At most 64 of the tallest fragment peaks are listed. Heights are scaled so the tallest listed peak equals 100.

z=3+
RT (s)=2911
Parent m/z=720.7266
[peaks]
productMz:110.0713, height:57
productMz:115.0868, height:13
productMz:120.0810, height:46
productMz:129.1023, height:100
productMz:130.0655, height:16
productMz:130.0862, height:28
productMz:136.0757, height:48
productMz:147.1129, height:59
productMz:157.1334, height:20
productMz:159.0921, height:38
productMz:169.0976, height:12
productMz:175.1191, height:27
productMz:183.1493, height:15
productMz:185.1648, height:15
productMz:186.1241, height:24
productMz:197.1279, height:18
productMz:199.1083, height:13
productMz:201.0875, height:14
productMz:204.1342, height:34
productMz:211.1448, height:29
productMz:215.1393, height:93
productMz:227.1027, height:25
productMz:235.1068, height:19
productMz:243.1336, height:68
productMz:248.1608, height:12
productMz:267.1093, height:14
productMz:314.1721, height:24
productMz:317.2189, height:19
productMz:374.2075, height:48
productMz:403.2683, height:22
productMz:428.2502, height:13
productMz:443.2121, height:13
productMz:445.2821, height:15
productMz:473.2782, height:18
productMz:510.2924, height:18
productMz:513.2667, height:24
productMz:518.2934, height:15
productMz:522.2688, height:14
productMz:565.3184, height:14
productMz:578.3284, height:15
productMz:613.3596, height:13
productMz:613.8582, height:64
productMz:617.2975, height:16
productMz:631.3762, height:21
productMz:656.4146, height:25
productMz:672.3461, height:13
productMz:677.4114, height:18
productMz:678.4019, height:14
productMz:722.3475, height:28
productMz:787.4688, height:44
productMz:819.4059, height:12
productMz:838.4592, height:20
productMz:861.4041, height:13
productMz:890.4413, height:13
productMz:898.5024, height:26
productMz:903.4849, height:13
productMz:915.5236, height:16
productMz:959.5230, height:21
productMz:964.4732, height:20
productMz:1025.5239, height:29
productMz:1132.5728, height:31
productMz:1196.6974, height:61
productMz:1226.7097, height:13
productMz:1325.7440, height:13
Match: LEAELAAHEPAIQGVLDAGKK
Match probability: 0.99
Monoisotopic mass: 2159.1586 Da; Matched intensity: 45%; Bond coverage: 12 of 20; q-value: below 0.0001; Protein: Spectrin alpha chain, non-erythrocytic 1 (SPTAN1, G1T346); Position in protein: 1857-1877; Order taken from the database: L1-E2, L5-H8, P10-A11, G14-V15, A18-K20
Peak labels: immonium H (110.07); y_1-18 (129.10); y_1-17 (130.09); y_1 (147.11); a_2 (215.14); b_2 (243.13); b_3 (314.17); y_4 (403.27); b_4 (443.21); y_5 (518.29); b_10-18^2 (522.27); y_6-18 (613.36); y_6 (631.38); y_8 (787.47); y_9-17 (898.50); y_9 (915.52); y_19^2 (959.52); b_9 (964.47); b_11 (1132.57); y_12 (1196.70); y_13 (1325.74)

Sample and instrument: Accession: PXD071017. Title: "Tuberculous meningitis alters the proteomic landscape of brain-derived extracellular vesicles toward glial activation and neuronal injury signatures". Derived from Oryctolagus cuniculus. Recorded for this sample: material: brain-derived extracellular vesicles. Proteins were proteolysed with trypsin. For these measurements the instrument was Orbitrap Exploris 240.